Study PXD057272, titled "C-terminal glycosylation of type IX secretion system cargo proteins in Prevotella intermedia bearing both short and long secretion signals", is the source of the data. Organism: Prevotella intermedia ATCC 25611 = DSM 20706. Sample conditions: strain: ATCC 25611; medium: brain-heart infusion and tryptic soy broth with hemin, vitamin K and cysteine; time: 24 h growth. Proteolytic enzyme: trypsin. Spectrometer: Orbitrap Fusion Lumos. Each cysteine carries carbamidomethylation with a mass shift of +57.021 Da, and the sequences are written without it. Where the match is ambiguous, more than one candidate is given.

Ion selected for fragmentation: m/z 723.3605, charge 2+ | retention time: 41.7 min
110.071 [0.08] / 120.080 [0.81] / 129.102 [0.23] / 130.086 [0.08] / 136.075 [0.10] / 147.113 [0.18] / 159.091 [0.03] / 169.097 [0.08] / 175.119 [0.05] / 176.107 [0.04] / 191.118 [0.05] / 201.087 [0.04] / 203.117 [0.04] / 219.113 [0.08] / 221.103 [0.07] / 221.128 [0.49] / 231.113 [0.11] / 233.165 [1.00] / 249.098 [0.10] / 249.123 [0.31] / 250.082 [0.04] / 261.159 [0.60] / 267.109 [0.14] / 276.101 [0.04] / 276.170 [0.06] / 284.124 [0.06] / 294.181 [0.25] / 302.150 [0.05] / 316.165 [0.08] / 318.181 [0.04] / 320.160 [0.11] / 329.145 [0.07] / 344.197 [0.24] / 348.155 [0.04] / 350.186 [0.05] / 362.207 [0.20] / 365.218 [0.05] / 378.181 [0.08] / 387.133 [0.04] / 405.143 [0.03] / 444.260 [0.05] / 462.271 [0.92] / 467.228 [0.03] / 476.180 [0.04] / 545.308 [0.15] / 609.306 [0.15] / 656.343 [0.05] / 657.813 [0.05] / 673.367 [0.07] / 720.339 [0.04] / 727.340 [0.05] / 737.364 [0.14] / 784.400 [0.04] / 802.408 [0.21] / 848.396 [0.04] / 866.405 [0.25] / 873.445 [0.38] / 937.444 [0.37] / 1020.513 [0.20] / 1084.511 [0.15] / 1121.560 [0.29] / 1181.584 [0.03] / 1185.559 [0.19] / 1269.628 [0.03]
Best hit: IFTFAEQM[+15.9949]PAFK (firm, 99%)
Modifications: oxidation on M8
Chemical formula: C69H100N14O18S
Calculated monoisotopic mass: 1444.7061 Da
Error: +0.3 ppm
Bonds covered: 10 of 11
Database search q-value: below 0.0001
Observed mass: 1444.706 Da
Fragment ions: F immonium at 120.080 | y1-18 at 129.102 | y1-17 at 130.086 | y1 at 147.113 | internal-PA at 169.097 | internal-FA-28 at 191.118 | internal-AE at 201.087 | internal-FA at 219.113 | internal-FT-28 at 221.128 | internal-FT-18 at 231.113 | a2 at 233.165 | internal-FT at 249.123 | b2 at 261.159 | internal-QM[+15.9949] at 276.101 | y2-18 at 276.170 | y2 at 294.181 | internal-TFA-18 at 302.150 | internal-PAF at 316.165 | internal-TFA at 320.160 | internal-AEQ at 329.145 | b3-18 at 344.197 | internal-FAE at 348.155 | b3 at 362.207 | y3 at 365.218 | internal-EQM[+15.9949]-18 at 387.133 | internal-EQM[+15.9949] at 405.143 | y4-18 at 444.260 | y4 at 462.271 | internal-FTFA at 467.228 | internal-AEQM[+15.9949] at 476.180 | y5-64 at 545.308 | y5 at 609.306 | y11-18^2+ at 657.813 | y6-64 at 673.367 | y6-17 at 720.339 | y6 at 737.364 | y7-64 at 802.408 | y7-18 at 848.396 | y7 at 866.405 | y8-64 at 873.445 | y8 at 937.444 | y9-64 at 1020.513 | y9 at 1084.511 | y10-64 at 1121.560 | y10 at 1185.559